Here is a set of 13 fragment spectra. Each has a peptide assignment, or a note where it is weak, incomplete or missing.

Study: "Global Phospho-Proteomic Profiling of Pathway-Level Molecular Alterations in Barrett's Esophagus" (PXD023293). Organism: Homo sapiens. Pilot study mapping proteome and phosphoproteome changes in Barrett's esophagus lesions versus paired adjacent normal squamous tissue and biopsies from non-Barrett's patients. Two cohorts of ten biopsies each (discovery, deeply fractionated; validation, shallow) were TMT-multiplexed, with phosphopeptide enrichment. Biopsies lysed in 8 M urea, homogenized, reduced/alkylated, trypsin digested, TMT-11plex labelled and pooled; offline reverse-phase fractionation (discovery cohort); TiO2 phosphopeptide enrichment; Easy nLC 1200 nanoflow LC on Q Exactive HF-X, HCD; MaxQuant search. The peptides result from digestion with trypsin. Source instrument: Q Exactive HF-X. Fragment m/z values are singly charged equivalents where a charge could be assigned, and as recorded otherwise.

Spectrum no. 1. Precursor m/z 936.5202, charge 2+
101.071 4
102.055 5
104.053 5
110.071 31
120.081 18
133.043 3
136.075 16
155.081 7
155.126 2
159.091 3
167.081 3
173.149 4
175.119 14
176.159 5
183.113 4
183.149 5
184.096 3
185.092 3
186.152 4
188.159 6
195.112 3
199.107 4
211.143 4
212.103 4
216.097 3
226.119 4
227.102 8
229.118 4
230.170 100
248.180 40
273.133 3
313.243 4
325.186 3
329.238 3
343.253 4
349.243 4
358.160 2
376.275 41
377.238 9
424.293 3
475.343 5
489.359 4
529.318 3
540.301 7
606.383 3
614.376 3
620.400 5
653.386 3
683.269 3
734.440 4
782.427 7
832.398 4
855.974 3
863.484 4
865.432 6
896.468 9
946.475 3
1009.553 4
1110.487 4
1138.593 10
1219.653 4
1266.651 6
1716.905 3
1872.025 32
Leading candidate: (+229.16)-FYLENLEQMVK(+229.16), probability 0.99
Theoretical neutral mass: 1871.0269 Da | Matched intensity: 56% | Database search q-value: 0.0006
Peak annotations:
m/z 376.275: y1
m/z 475.343: y2
m/z 606.383: y3
m/z 734.440: y4
m/z 863.484: y5
m/z 1219.653: y8
m/z 377.238: b1
m/z 540.301: b2
m/z 653.386: b3
m/z 782.427: b4
m/z 896.468: b5
m/z 1009.553: b6
m/z 1138.593: b7
m/z 1266.651: b8
m/z 349.243: a1
m/z 1872.025: parent
m/z 101.071: imm Q
m/z 102.055: imm E
m/z 104.053: imm M
m/z 120.081: imm F
m/z 136.075: imm Y
m/z 230.170: tag ion

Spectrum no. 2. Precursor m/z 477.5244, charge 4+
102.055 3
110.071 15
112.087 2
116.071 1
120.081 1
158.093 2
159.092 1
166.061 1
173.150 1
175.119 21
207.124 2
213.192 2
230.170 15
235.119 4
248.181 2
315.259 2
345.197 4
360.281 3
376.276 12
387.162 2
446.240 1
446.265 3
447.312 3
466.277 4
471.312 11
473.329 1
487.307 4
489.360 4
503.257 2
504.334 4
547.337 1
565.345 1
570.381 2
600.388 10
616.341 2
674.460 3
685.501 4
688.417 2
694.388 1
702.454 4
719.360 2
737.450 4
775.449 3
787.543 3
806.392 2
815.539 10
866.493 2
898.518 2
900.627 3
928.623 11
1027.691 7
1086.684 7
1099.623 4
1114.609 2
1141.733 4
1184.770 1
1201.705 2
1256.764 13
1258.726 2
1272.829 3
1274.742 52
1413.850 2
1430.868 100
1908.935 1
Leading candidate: (+229.16)-LQVEQAPHSSPGAK(+229.16), probability 0.90
Theoretical neutral mass: 1906.0678 Da | Matched intensity: 19% | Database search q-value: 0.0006
Peak annotations:
m/z 376.276: y1
m/z 447.312: y2
m/z 504.334: y3
m/z 688.417: y5
m/z 775.449: y6
m/z 471.312: b2
m/z 570.381: b3
m/z 898.518: b6
m/z 487.307: y3-NH3
m/z 315.259: a1
m/z 102.055: imm E
m/z 110.071: imm H
m/z 230.170: tag ion

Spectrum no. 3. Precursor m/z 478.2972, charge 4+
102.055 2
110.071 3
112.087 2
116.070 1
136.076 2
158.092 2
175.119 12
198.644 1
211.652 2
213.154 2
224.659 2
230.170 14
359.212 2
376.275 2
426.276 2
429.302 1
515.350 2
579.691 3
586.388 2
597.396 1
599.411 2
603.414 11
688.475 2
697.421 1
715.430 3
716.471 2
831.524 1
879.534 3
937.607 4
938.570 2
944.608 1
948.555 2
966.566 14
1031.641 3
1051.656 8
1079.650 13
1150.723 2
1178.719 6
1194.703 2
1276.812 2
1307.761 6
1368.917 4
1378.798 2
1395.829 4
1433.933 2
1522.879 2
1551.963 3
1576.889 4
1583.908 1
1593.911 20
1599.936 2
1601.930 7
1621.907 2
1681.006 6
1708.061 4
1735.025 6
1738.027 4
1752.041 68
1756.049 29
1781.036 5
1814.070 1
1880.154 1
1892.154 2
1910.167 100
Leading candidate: (+229.16)-EK(+229.16)YSLVEAK(+229.16)R, probability 0.99
Theoretical neutral mass: 1909.1605 Da | Matched intensity: 53% | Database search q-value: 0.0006
Peak annotations:
m/z 175.119: y1
m/z 603.414: y3
m/z 831.524: y5
m/z 944.608: y6
m/z 1031.641: y7
m/z 1194.703: y8
m/z 1551.963: y9
m/z 359.212: b1
m/z 716.471: b2
m/z 879.534: b3
m/z 966.566: b4
m/z 1079.650: b5
m/z 1178.719: b6
m/z 1307.761: b7
m/z 1378.798: b8
m/z 158.092: y1-NH3
m/z 515.350: y2-NH3
m/z 586.388: y3-NH3
m/z 715.430: y4-NH3
m/z 948.555: b4-H2O
m/z 688.475: a2
m/z 938.570: a4
m/z 1051.656: a5
m/z 1150.723: a6
m/z 1910.167: parent
m/z 102.055: imm E
m/z 112.087: imm R-NH3
m/z 136.076: imm Y
m/z 230.170: tag ion

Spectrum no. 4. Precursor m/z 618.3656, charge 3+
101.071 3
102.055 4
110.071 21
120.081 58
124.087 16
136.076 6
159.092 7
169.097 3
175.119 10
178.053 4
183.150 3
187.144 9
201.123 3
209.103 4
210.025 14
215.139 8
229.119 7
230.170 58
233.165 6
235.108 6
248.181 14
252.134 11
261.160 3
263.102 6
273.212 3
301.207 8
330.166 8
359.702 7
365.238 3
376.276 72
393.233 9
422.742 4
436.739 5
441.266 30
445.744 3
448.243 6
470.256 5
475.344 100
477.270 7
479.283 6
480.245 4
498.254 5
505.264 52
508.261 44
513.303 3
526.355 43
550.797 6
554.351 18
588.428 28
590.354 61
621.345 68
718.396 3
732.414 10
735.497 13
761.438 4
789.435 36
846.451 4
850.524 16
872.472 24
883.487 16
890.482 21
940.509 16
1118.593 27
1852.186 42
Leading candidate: (+229.16)-YDLPATIDFIVK(+229.16), probability 0.99
Theoretical neutral mass: 1852.0752 Da | Matched intensity: 58% | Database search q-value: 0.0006
Peak annotations:
m/z 376.276: y1
m/z 475.344: y2
m/z 588.428: y3
m/z 735.497: y4
m/z 850.524: y5
m/z 393.233: b1
m/z 508.261: b2
m/z 621.345: b3
m/z 718.396: b4
m/z 789.435: b5
m/z 890.482: b6
m/z 1118.593: b8
m/z 872.472: b6-H2O
m/z 365.238: a1
m/z 761.438: a5
m/z 169.097: internal PA
m/z 187.144: internal TI-CO
m/z 201.123: internal DL-CO
m/z 215.139: internal TI
m/z 229.119: internal DL
m/z 233.165: internal FI-CO
m/z 235.108: internal DF-CO
m/z 261.160: internal FI
m/z 263.102: internal DF
m/z 330.166: internal TID
m/z 498.254: internal PATID
m/z 120.081: imm F
m/z 136.076: imm Y
m/z 230.170: tag ion

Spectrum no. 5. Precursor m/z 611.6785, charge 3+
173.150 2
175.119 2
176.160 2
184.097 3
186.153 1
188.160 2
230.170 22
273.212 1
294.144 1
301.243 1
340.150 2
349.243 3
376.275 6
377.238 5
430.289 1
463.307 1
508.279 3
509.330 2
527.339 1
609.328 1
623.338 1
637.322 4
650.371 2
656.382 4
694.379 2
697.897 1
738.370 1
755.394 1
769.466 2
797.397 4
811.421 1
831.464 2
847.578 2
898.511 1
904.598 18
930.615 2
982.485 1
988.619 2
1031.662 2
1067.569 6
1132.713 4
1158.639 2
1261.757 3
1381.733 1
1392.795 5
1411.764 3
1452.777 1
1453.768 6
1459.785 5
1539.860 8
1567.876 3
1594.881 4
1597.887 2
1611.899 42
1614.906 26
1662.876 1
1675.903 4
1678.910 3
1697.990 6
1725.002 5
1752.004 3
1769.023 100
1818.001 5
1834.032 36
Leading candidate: (+229.16)-FMETTM(+15.99)NK(+229.16)K(+229.16), probability 0.90
Theoretical neutral mass: 1832.0145 Da | Matched intensity: 16% | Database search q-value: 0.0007
Peak annotations:
m/z 376.275: y1
m/z 847.578: y3
m/z 377.238: b1
m/z 508.279: b2
m/z 637.322: b3
m/z 738.370: b4
m/z 930.615: y4-CH4SO
m/z 1031.662: y5-CH4SO
m/z 1132.713: y6-CH4SO
m/z 1261.757: y7-CH4SO
m/z 1392.795: y8-CH4SO
m/z 349.243: a1
m/z 609.328: a3
m/z 230.170: tag ion

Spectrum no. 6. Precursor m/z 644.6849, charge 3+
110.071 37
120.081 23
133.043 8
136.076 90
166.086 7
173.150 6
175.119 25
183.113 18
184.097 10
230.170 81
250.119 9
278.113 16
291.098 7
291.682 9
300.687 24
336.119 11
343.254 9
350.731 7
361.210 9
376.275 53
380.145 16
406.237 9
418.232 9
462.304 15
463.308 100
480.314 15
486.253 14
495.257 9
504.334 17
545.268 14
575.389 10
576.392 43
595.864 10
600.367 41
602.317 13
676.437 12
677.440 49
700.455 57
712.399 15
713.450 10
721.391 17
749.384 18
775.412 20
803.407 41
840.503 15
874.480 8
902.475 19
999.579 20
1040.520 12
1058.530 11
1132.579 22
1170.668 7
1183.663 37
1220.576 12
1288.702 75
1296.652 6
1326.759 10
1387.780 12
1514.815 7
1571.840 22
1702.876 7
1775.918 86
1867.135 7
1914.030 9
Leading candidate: (+229.16)-MGPSFPSPK(+229.16)PGSER, probability 0.90
Theoretical neutral mass: 1931.0341 Da | Matched intensity: 21% | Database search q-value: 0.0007
Peak annotations:
m/z 175.119: y1
m/z 545.268: y5
m/z 999.579: y7
m/z 1183.663: y9
m/z 1514.815: y12
m/z 1571.840: y13
m/z 361.210: b1
m/z 418.232: b2
m/z 602.317: b4
m/z 749.384: b5
m/z 1387.780: b9
m/z 721.391: a5
m/z 120.081: imm F
m/z 230.170: tag ion

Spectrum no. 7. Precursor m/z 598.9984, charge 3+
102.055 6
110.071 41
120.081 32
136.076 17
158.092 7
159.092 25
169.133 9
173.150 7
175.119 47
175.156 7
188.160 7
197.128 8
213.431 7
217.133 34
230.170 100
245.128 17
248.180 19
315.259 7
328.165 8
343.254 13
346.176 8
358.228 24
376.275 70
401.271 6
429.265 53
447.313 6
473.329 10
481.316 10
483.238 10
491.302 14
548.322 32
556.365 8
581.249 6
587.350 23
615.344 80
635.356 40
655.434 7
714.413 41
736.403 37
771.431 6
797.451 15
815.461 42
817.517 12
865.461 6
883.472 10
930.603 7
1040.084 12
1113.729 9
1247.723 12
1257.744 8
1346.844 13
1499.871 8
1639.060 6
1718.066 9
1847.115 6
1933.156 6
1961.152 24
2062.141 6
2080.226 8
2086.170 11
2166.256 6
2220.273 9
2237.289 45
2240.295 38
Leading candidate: (+229.16)-QAWVTPFTSGDK(+229.16), probability 0.99
Theoretical neutral mass: 1793.9718 Da | Matched intensity: 58% | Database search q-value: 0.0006
Peak annotations:
m/z 376.275: y1
m/z 491.302: y2
m/z 548.322: y3
m/z 635.356: y4
m/z 736.403: y5
m/z 883.472: y6
m/z 358.228: b1
m/z 429.265: b2
m/z 615.344: b3
m/z 714.413: b4
m/z 815.461: b5
m/z 865.461: y6-H2O
m/z 797.451: b5-H2O
m/z 401.271: a2
m/z 587.350: a3
m/z 217.133: internal PF-CO
m/z 245.128: internal PF
m/z 328.165: internal TPF-H2O
m/z 346.176: internal TPF
m/z 120.081: imm F
m/z 159.092: imm W
m/z 230.170: tag ion

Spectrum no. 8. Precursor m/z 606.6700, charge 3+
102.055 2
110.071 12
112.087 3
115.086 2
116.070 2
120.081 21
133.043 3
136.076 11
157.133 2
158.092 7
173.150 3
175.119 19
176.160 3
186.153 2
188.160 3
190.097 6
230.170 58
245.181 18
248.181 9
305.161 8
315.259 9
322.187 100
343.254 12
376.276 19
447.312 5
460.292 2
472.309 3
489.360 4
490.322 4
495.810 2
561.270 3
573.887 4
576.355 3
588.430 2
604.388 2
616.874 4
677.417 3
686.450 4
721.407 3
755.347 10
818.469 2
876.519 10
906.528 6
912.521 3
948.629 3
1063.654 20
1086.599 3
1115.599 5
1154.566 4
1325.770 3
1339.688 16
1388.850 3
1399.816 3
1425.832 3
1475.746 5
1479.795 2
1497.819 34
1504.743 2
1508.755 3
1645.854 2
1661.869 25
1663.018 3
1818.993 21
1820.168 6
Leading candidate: (+229.16)-IFTK(+229.16)DFNGDFR, probability 0.99
Theoretical neutral mass: 1816.9878 Da | Matched intensity: 49% | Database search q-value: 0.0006
Peak annotations:
m/z 175.119: y1
m/z 322.187: y2
m/z 755.347: y6
m/z 1475.746: y10
m/z 343.254: b1
m/z 490.322: b2
m/z 948.629: b4
m/z 1063.654: b5
m/z 158.092: y1-NH3
m/z 305.161: y2-NH3
m/z 472.309: b2-H2O
m/z 1479.795: b9-NH3
m/z 315.259: a1
m/z 721.407: internal FTK(+229.16)D
m/z 112.087: imm R-NH3
m/z 120.081: imm F
m/z 230.170: tag ion

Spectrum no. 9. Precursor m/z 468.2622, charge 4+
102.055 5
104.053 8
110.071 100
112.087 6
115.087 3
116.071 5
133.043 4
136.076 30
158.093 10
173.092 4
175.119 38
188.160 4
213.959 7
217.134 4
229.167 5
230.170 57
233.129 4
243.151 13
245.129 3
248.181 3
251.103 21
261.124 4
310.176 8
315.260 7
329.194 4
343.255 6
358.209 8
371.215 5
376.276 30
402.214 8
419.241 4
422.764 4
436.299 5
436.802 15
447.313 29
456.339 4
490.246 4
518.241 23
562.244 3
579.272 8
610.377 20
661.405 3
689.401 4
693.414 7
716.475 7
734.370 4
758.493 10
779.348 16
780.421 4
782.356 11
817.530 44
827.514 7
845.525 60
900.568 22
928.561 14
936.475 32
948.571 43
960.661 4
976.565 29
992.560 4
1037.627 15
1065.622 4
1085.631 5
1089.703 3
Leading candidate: (+229.16)-GK(+229.16)GGSMHM(+15.99)YAK(+229.16), probability 0.80; alternatively (+229.16)-GK(+229.16)GGSM(+15.99)HMYAK(+229.16), probability 0.20
Peak annotations, taking the likeliest candidate:
m/z 376.276: y1
m/z 447.313: y2
m/z 610.377: y3
m/z 758.493: b4
m/z 845.525: b5
m/z 976.565: b6
m/z 693.414: y4-CH4SO
m/z 827.514: b5-H2O
m/z 817.530: a5
m/z 948.571: a6
m/z 104.053: imm M
m/z 110.071: imm H
m/z 136.076: imm Y
m/z 230.170: tag ion

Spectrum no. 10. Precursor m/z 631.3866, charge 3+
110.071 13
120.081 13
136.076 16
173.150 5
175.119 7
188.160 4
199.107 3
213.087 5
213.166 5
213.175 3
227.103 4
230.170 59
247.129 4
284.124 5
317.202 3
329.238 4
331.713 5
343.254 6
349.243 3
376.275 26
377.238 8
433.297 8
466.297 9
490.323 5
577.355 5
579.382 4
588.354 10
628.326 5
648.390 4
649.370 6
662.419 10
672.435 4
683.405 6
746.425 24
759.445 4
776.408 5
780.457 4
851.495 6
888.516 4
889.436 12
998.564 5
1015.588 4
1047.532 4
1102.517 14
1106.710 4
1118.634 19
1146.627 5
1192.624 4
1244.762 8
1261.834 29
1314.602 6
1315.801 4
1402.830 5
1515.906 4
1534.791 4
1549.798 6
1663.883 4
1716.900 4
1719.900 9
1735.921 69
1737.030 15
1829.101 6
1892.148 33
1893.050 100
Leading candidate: (+229.16)-FISAPTK(+229.16)TPDK(+229.16), probability 0.90
Theoretical neutral mass: 1891.1387 Da | Matched intensity: 27% | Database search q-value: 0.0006
Peak annotations:
m/z 376.275: y1
m/z 588.354: y3
m/z 1244.762: y7
m/z 1315.801: y8
m/z 1402.830: y9
m/z 1515.906: y10
m/z 377.238: b1
m/z 490.323: b2
m/z 577.355: b3
m/z 648.390: b4
m/z 349.243: a1
m/z 1892.148: parent
m/z 120.081: imm F
m/z 230.170: tag ion

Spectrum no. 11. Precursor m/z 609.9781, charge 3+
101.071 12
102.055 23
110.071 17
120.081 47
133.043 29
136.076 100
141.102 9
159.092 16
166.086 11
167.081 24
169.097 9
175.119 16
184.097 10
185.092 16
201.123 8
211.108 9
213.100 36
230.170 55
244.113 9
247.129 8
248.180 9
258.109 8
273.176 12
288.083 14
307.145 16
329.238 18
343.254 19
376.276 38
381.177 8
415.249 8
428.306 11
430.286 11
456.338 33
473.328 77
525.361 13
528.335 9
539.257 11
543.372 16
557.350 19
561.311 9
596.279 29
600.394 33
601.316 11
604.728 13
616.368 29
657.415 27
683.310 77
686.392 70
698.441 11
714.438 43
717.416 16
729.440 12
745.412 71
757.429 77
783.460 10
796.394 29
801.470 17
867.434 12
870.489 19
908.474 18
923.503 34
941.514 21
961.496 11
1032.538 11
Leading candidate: (+229.16)-ISIGGGSC(+57.02)AISGGYGSR, probability 0.99
Theoretical neutral mass: 1826.9148 Da | Matched intensity: 37% | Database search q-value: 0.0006
Peak annotations:
m/z 175.119: y1
m/z 539.257: y5
m/z 596.279: y6
m/z 683.310: y7
m/z 796.394: y8
m/z 867.434: y9
m/z 343.254: b1
m/z 430.286: b2
m/z 543.372: b3
m/z 600.394: b4
m/z 657.415: b5
m/z 714.438: b6
m/z 801.470: b7
m/z 961.496: b8
m/z 1032.538: b9
m/z 525.361: b3-H2O
m/z 783.460: b7-H2O
m/z 133.043: imm C(cam)
m/z 136.076: imm Y
m/z 230.170: tag ion

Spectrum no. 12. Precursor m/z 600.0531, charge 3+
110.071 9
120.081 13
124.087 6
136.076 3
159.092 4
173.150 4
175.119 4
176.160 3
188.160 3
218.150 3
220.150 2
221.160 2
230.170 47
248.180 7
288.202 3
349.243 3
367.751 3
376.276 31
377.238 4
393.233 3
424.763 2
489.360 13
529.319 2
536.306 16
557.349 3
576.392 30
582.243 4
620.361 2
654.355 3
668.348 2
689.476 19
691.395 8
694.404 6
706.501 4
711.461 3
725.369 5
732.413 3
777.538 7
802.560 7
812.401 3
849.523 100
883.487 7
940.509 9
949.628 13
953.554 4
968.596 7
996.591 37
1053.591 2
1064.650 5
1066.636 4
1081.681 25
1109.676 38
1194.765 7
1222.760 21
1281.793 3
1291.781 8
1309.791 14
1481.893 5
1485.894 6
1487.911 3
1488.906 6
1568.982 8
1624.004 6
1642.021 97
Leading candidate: (+229.16)-FK(+229.16)DFLLSLK(+229.16), probability 0.99
Theoretical neutral mass: 1797.1373 Da | Matched intensity: 63% | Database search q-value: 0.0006
Peak annotations:
m/z 376.276: y1
m/z 489.360: y2
m/z 576.392: y3
m/z 689.476: y4
m/z 802.560: y5
m/z 949.628: y6
m/z 1064.650: y7
m/z 711.461: y8²⁺
m/z 377.238: b1
m/z 367.751: b2²⁺
m/z 849.523: b3
m/z 996.591: b4
m/z 1109.676: b5
m/z 1222.760: b6
m/z 1309.791: b7
m/z 1291.781: b7-H2O
m/z 349.243: a1
m/z 706.501: a2
m/z 968.596: a4
m/z 1081.681: a5
m/z 1194.765: a6
m/z 1281.793: a7
m/z 620.361: internal K(+229.16)DF
m/z 120.081: imm F
m/z 230.170: tag ion

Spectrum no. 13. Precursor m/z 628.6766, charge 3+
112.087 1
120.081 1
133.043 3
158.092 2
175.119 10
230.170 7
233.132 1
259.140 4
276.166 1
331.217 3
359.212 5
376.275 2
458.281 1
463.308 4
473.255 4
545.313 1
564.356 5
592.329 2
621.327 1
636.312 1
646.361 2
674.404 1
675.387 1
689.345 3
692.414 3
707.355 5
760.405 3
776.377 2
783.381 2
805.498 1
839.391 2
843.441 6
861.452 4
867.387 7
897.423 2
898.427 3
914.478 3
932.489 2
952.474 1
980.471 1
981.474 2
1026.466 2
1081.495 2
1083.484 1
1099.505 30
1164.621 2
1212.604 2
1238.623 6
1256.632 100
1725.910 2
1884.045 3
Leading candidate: (+229.16)-EVSTNTAM(+15.99)IQTSK(+229.16), probability 0.99
Theoretical neutral mass: 1883.0076 Da | Matched intensity: 20% | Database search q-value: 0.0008
Peak annotations:
m/z 376.275: y1
m/z 463.308: y2
m/z 564.356: y3
m/z 692.414: y4
m/z 805.498: y5
m/z 359.212: b1
m/z 458.281: b2
m/z 545.313: b3
m/z 646.361: b4
m/z 760.405: b5
m/z 861.452: b6
m/z 932.489: b7
m/z 674.404: y4-H2O
m/z 675.387: y4-NH3
m/z 843.441: b6-H2O
m/z 914.478: b7-H2O
m/z 331.217: a1
m/z 230.170: tag ion